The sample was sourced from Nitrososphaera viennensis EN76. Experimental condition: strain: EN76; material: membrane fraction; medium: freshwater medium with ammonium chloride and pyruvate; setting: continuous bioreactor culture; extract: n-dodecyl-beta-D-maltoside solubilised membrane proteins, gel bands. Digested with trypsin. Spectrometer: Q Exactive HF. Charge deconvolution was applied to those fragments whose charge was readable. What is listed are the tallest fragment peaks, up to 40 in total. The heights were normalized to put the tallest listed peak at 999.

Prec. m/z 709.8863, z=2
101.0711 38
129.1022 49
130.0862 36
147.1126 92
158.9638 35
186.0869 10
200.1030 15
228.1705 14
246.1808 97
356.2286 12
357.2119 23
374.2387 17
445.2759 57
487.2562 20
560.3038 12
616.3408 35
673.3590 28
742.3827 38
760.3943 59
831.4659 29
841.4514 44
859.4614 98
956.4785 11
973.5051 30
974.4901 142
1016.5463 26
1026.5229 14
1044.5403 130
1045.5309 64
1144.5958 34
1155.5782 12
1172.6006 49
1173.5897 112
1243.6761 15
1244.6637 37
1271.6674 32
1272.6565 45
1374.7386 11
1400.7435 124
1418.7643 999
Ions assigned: 1044.5403 b11+, 859.4614 b9+, 246.1808 y2+, 147.1126 y1+, 760.3943 b8+, 445.2759 y4+, 129.1022 y1-H2O+, 1172.6006 b12+, 841.4514 b9-H2O+, 101.0711 Imm-Q, 742.3827 b8-H2O+, 130.0862 y1-NH3+, 616.3408 b6+, 1271.6674 b13+, 973.5051 b10+, 831.4659 a9+, 673.3590 b7+, 1016.5463 a11+, 357.2119 y3-NH3+, 487.2562 b10++, 374.2387 y3+, 1243.6761 a13+, 228.1705 y2-H2O+, 1026.5229 b11-H2O+, 356.2286 y3-H2O+, 1155.5782 b12-NH3+, 956.4785 b10-NH3+
What it could be:
1. RGTTSLGSVNAQVK via the M+1 peak, 90%
PTMs: none
Calculated mass: 1416.7685 Da
Intensity explained: 40%
Cleavages seen: 8 of 13
Precursor neutral mass: 1417.758 Da (M+1 peak)